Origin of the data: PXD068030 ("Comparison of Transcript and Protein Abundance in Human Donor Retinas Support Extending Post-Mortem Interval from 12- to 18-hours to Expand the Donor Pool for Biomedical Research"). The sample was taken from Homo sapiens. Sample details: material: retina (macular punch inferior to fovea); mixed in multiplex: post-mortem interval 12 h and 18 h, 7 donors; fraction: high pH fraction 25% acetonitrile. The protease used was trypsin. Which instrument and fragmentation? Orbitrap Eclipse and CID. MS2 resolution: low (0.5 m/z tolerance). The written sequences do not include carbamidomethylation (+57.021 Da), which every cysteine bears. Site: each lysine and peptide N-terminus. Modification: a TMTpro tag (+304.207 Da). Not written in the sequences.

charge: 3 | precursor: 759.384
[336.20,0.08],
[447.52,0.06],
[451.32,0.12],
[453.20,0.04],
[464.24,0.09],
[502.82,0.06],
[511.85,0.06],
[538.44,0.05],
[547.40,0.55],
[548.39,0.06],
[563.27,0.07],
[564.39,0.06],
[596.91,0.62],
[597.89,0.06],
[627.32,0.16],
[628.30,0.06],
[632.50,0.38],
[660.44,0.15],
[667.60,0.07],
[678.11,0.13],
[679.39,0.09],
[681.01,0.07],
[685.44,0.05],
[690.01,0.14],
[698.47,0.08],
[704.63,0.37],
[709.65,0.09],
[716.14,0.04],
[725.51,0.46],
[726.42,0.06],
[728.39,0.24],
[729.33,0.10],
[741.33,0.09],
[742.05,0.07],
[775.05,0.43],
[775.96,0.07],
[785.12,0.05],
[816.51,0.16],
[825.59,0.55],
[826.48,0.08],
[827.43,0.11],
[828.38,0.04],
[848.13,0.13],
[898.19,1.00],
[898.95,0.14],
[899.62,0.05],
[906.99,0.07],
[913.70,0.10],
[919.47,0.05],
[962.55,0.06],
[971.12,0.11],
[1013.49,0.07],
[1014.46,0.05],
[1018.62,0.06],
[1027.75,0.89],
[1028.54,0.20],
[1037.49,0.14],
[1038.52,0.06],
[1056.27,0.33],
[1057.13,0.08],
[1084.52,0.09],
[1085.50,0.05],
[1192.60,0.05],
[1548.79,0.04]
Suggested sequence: SGSAADTQAVADAVTYQLGF (very likely)
Molecular formula: C93[13C]7H155N23[15N]2O35 | Protein's organism: Homo sapiens | Observed mass: 2275.130 Da | Specificity: one end was not made by the enzyme
Annotated peaks:
[336.20,0.08] (y3),
[447.52,0.06] (unassigned),
[451.32,0.12] (unassigned),
[453.20,0.04] (unassigned),
[464.24,0.09] (y4),
[502.82,0.06] (unassigned),
[511.85,0.06] (unassigned),
[538.44,0.05] (unassigned),
[547.40,0.55] (b9^2),
[548.39,0.06] (unassigned),
[563.27,0.07] (unassigned),
[564.39,0.06] (unassigned),
[596.91,0.62] (b10^2),
[597.89,0.06] (unassigned),
[627.32,0.16] (y5),
[628.30,0.06] (y5 iso1),
[632.50,0.38] (b11^2),
[660.44,0.15] (b5-H2O),
[667.60,0.07] (unassigned),
[678.11,0.13] (unassigned),
[679.39,0.09] (unassigned),
[681.01,0.07] (b12-H2O^2),
[685.44,0.05] (unassigned),
[690.01,0.14] (b12^2),
[698.47,0.08] (unassigned),
[704.63,0.37] (unassigned),
[709.65,0.09] (unassigned),
[716.14,0.04] (unassigned),
[725.51,0.46] (b13^2),
[726.42,0.06] (unassigned),
[728.39,0.24] (y6),
[729.33,0.10] (y6 iso1),
[741.33,0.09] (unassigned),
[742.05,0.07] (unassigned),
[775.05,0.43] (b14^2),
[775.96,0.07] (unassigned),
[785.12,0.05] (unassigned),
[816.51,0.16] (b15-H2O^2),
[825.59,0.55] (b15^2),
[826.48,0.08] (unassigned),
[827.43,0.11] (y7),
[828.38,0.04] (y7 iso1),
[848.13,0.13] (unassigned),
[898.19,1.00] (b16-H2O^2 or y8),
[898.95,0.14] (unassigned),
[899.62,0.05] (unassigned),
[906.99,0.07] (b16^2),
[913.70,0.10] (unassigned),
[919.47,0.05] (unassigned),
[962.55,0.06] (unassigned),
[971.12,0.11] (b17^2),
[1013.49,0.07] (y9),
[1014.46,0.05] (y9 iso1),
[1018.62,0.06] (b18-H2O^2),
[1027.75,0.89] (b18^2),
[1028.54,0.20] (unassigned),
[1037.49,0.14] (unassigned),
[1038.52,0.06] (unassigned),
[1056.27,0.33] (b19^2),
[1057.13,0.08] (unassigned),
[1084.52,0.09] (y10),
[1085.50,0.05] (y10 iso1),
[1192.60,0.05] (b10),
[1548.79,0.04] (b14)